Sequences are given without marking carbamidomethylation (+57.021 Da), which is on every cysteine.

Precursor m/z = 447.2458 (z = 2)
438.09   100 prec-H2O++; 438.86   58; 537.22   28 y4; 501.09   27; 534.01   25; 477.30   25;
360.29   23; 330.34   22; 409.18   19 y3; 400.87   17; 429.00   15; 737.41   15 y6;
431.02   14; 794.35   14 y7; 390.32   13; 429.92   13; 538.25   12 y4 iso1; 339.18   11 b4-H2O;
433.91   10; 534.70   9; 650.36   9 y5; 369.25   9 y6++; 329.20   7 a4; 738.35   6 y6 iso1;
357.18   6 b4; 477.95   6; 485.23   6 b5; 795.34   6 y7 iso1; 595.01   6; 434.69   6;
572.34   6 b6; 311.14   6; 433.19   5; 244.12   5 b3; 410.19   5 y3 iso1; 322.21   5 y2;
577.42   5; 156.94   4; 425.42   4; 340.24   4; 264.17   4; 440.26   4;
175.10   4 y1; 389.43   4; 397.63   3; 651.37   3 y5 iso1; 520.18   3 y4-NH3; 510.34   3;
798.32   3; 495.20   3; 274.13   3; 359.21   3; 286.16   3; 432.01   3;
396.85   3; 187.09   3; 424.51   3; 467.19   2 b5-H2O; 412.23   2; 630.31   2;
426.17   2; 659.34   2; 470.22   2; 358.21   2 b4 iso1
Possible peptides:
  VGSLQSFR (almost certain)
PTMs: none
Monoisotopic mass: 892.4767 Da
Error: +0.4 ppm
Explained intensity: 43%
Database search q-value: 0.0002
Protein: S1 motif domain-containing protein (CHLRE_10g432200v5, A8IB56)
Position in protein: 219-226

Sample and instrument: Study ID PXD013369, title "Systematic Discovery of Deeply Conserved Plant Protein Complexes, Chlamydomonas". organism=Chlamydomonas reinhardtii. Recorded for this sample: run type: fraction series; strain: UTEX 2337 (cell wall-less); material: whole cells; extract: nuclear extract (CelLytic PN kit); method: size exclusion fractionation (BioSep-SEC-s4000), Orbitrap Fusion; fraction: 14. The peptides result from digestion with trypsin. Fragment masses are of low resolution, good to about 0.5 m/z.